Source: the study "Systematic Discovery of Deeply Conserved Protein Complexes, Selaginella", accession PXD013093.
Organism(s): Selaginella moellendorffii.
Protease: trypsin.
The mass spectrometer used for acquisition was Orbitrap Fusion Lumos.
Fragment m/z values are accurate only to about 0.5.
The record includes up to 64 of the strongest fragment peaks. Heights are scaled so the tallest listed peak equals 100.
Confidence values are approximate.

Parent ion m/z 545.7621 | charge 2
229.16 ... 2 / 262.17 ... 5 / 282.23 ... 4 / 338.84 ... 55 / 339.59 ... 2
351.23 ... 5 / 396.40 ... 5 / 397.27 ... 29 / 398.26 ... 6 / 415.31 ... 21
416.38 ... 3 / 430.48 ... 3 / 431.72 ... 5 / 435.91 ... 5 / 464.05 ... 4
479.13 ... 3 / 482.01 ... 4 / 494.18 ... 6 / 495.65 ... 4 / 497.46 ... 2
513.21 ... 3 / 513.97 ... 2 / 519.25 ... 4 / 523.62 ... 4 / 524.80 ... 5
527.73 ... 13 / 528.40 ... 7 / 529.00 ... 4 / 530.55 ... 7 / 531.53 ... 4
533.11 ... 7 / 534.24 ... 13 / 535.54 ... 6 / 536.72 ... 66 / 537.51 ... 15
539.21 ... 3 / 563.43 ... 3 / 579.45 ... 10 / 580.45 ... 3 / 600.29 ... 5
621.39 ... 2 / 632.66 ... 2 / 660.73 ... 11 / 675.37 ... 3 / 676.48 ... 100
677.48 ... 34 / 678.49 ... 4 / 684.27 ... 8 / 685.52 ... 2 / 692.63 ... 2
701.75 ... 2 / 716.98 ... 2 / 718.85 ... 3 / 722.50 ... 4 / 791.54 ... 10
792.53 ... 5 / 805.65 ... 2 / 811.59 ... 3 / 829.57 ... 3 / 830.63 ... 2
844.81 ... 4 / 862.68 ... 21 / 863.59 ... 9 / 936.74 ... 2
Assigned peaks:
579.45: y5
676.48: y6 +P
338.84: y6++
791.54: y7 +D
862.68: y8 +A
229.16: b2 +EV
415.31: b4 +AD
829.57: b8
282.23: b3-H2O
397.27: b4-H2O
811.59: b8-H2O
536.72: p-H2O++
398.26: b4-H2O isotope
416.38: b4 isotope
580.45: y5 isotope
677.48: y6 isotope
792.53: y7 isotope
863.59: y8 isotope
Best match: EVADPPGYSR
Assignment confidence: secure
Modified residues: none | Formula: C47H71N13O17 | Mass error: +0.5 ppm | Matched intensity: 64% | Backbone bonds with an ion: 5 of 9 | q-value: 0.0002 | Neutral mass: 1089.510 Da